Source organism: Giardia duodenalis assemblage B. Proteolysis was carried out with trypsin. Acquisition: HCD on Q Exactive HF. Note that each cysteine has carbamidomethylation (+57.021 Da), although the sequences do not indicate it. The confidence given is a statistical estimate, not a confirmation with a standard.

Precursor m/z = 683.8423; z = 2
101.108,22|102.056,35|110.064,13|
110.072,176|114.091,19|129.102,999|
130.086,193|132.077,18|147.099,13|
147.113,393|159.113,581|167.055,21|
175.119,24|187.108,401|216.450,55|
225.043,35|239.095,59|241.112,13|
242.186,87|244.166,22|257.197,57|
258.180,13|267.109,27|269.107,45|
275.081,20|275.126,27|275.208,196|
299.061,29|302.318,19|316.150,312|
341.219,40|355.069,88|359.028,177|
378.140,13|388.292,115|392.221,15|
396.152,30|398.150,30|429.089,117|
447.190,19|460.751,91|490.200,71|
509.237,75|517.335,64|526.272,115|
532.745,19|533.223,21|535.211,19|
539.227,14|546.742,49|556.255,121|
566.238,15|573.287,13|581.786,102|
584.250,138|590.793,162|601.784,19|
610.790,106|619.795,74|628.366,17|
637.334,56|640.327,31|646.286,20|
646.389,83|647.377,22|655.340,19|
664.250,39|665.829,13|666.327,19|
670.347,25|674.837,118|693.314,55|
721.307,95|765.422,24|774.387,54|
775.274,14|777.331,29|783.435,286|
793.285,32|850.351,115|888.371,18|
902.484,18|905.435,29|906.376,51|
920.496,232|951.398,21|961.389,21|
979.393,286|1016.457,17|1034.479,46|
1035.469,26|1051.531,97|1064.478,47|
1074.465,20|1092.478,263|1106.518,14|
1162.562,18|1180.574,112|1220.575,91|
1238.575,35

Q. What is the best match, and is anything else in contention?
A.
1) SVEMHHEELKK (confidence 0.99)

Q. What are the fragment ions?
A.
- imm(K), 101.108
- imm(E), 102.056
- imm(H), 110.072
- y1-H2O, 129.102
- y1-NH3, 130.086
- y1, 147.113
- a2, 159.113
- b2, 187.108
- internal MH-CO, 241.112
- internal LK, 242.186
- y2-H2O, 257.197
- y2-NH3, 258.180
- internal HE, 267.109
- internal MH, 269.107
- internal HH, 275.126
- y2, 275.208
- b3, 316.150
- internal HEE-H2O, 378.140
- y3, 388.292
- y6++, 392.221
- internal HEE, 396.152
- internal EMH, 398.150
- b4, 447.190
- y7++, 460.751
- b8++, 490.200
- internal HEEL, 509.237
- y4, 517.335
- y8++, 526.272
- internal EMHH, 535.211
- b9++, 546.742
- a5, 556.255
- b5-H2O, 566.238
- y9-H2O++, 581.786
- b5, 584.250
- y9++, 590.793
- b10-H2O++, 601.784
- b10++, 610.790
- y5-H2O, 628.366
- y10++, 640.327
- precursor-H2O++, 674.837
- a6, 693.314
- b6, 721.307
- y6-H2O, 765.422
- y6, 783.435
- b7, 850.351
- y7-H2O, 902.484
- y7, 920.496
- a8, 951.398
- b8-H2O, 961.389
- b8, 979.393
- y8, 1051.531
- a9, 1064.478
- b9-H2O, 1074.465
- b9, 1092.478
- y9-H2O, 1162.562
- y9, 1180.574
- b10, 1220.575

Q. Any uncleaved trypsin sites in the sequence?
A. 1, after K10.

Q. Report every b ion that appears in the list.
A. b2, b3, b4, b5, b6, b7, b8, b9 and b10.

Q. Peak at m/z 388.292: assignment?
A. Ion: y3. m/z: 388.292. Corresponds to the last 3 residues (LKK), charge 1+.

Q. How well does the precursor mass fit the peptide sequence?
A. Against the calculated m/z of 683.8428, the error is -0.8 ppm.